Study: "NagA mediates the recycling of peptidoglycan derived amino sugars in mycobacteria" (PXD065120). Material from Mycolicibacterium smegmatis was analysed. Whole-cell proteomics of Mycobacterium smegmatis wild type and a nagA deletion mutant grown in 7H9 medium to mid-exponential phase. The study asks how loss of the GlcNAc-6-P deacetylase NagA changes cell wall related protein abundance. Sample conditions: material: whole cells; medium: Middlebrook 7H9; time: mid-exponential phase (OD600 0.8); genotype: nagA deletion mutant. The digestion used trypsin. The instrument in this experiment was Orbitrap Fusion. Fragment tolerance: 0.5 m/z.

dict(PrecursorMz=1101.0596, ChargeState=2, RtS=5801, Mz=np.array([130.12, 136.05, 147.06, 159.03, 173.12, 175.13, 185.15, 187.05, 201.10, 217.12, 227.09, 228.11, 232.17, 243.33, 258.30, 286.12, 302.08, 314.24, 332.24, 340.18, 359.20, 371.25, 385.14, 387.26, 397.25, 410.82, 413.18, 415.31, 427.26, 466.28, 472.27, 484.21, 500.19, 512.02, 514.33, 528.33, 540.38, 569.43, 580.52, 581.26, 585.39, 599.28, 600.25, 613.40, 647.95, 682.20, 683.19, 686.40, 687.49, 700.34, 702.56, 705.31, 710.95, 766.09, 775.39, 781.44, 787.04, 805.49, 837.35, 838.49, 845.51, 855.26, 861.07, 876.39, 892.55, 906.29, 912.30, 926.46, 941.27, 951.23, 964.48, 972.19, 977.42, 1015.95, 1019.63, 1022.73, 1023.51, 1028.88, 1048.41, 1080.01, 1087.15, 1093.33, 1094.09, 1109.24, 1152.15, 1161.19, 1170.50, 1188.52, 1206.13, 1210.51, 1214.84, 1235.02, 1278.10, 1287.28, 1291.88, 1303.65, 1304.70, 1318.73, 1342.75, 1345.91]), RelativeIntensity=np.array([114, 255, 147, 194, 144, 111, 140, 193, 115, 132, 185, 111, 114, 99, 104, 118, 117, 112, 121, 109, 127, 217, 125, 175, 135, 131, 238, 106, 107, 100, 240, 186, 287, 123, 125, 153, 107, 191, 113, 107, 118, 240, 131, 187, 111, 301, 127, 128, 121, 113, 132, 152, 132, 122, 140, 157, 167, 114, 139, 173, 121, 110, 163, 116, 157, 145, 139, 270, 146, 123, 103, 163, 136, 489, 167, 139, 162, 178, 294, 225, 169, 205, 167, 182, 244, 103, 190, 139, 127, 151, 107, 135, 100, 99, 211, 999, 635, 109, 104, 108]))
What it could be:
  DVDGIVVSLPGTAATENMVNAK, 99%
Formula: C93H157N25O34S
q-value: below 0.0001
Protein's organism: Mycolicibacterium smegmatis
Order not fixed by the main ion series: D1-G4, V7-L9, P10-T12, E16-V19, N20-A21
Identified fragments: 147.06 [y1], 187.05 [a2], 201.10 [y2-17], 302.08 [a3], 314.24 [y3-18], 332.24 [y3], 359.20 [a4], 387.26 [b4], 413.18 [y4-18], 472.27 [a5], 500.19 [b5], 581.26 [b6-18], 599.28 [b6], 805.49 [y7], 906.29 [y8], 977.42 [y9 or b10-18], 1048.41 [y10], 1303.65 [y13], 1304.70 [y13 13C]